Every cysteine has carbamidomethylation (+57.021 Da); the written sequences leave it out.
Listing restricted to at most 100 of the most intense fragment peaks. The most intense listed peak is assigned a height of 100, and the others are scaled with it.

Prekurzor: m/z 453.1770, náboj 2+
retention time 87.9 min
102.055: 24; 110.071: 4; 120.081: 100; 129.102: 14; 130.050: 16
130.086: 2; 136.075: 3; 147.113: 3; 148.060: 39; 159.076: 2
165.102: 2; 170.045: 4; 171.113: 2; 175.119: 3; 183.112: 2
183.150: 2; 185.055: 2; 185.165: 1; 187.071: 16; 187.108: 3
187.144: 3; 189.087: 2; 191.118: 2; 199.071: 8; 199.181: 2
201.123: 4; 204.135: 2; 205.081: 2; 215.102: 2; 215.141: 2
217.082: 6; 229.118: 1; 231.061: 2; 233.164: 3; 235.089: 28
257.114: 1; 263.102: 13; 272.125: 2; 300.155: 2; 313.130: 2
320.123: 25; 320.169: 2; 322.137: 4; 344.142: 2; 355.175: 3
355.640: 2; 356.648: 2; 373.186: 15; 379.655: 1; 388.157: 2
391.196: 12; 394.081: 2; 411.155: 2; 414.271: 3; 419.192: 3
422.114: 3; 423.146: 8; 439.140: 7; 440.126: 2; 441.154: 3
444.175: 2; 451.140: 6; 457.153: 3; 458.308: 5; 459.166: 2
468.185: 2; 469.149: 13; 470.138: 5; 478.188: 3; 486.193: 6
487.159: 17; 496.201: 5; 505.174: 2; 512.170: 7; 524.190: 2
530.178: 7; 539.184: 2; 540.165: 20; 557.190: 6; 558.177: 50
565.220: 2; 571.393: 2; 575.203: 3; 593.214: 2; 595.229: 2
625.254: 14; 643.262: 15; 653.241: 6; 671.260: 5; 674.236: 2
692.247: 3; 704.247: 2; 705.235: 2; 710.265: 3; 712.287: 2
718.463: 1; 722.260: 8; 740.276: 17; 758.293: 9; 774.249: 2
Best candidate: FDGVDISE with an aluminium ion in place of three protons (+23.958 Da) (unlocalised)
Estimated probability: 90%
Observed mass: 904.339 Da
Fragment annotation: 102.055 [imm E], 120.081 [imm F], 130.050 [y1-H2O], 148.060 [y1], 183.112 [int IS-H2O], 201.123 [int IS], 217.082 [y2-H2O], 235.089 [y2], 263.102 [b2], 272.125 [int DGV], 320.123 [b3], 391.196 [a4], 419.192 [b4], 444.175 [precursor-H2O++], 469.149 [y4-H2O], 487.159 [y4], 530.178 [a5], 540.165 [b5-H2O], 558.177 [b5], 643.262 [a6], 671.260 [b6], 740.276 [b7-H2O], 758.293 [b7]

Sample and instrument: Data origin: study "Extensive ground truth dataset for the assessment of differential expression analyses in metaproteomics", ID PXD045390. Protein cleavage by trypsin. Which instrument and fragmentation? Orbitrap Exploris 480 and HCD.